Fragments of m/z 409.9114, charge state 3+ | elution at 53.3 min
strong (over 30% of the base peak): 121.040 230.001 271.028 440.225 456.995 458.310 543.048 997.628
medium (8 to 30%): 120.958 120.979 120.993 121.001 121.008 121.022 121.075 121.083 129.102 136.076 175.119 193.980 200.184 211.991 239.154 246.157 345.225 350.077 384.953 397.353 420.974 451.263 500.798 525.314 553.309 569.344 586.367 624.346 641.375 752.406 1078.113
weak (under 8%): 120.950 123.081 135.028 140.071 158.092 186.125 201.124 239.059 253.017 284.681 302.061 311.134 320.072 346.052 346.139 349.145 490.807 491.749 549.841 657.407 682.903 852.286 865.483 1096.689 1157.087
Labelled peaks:
175.119 y1 +R
246.157 y2 +A
345.225 y3 +V
458.310 y4 +L
586.367 y5 +Q
657.407 y6 +A
997.628 y9 +ARI
549.841 y10++ +T
158.092 y1-NH3
569.344 y5-NH3
490.807 y9-NH3++
440.225 b4-H2O
553.309 b5-H2O
624.346 b6-H2O
752.406 b7-H2O
865.483 b8-H2O
Interpretation: ETARIAQLVAR
Reliability: 0.99
Modifications: none
Cleavages seen: 8 of 10
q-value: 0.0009
Source protein: Tudor domain-containing protein 7 (TDRD7, Q8NHU6)
Neutral mass: 1226.712 Da
Stretches of unproven order: A3-I5

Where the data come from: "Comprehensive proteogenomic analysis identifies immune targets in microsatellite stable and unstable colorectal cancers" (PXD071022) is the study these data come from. Sample: Homo sapiens. Recorded for this sample: material: primary tumor tissue (colon); clinical group: colorectal adenocarcinoma; extract: HLA class I peptides (W6/32 immunoprecipitation). No protease digestion was performed before the peptides were measured. Spectra were acquired on Orbitrap Ascend.